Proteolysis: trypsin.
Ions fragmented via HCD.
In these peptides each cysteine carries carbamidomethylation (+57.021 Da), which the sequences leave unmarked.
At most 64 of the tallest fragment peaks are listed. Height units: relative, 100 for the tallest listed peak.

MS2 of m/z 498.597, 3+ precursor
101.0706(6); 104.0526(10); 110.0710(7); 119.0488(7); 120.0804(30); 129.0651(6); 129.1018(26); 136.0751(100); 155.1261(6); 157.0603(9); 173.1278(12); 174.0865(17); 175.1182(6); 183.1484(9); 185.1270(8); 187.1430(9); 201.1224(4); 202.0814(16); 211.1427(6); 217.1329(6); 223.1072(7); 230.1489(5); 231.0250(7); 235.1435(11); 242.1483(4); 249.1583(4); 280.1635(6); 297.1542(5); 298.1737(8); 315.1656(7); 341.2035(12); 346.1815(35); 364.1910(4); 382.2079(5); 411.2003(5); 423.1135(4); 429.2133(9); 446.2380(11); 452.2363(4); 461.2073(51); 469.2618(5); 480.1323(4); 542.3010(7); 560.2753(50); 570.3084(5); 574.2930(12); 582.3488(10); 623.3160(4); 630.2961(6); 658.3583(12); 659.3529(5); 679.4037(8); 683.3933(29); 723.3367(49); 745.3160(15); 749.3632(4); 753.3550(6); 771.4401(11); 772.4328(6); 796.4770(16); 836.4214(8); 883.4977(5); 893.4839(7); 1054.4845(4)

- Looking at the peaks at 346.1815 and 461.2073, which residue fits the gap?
  Peak-to-peak difference 115.0258; matches aspartate (D), residue mass 115.0269.

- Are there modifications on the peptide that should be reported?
  Negative.

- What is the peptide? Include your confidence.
  #1 TKPLSMLYVDNGR (confidence 0.99)

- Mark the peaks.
  175.1182 [y1], 346.1815 [y3], 461.2073 [y4], 560.2753 [y5], 723.3367 [y6], 836.4214 [y7], 1054.4845 [y9], 230.1489 [b2], 658.3583 [b6], 771.4401 [b7], 173.1278 [int. LS-28], 183.1484 [int. PL-28], 201.1224 [int. LS], 211.1427 [int. PL], 280.1635 [int. PLS-18], 298.1737 [int. PLS], 429.2133 [int. PLSM], 542.3010 [int. PLSML], 104.0526 [immonium M], 136.0751 [immonium Y]

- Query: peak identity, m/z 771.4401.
  It is b7 at m/z 771.4401: the first 7 residues (TKPLSML), charge 1+.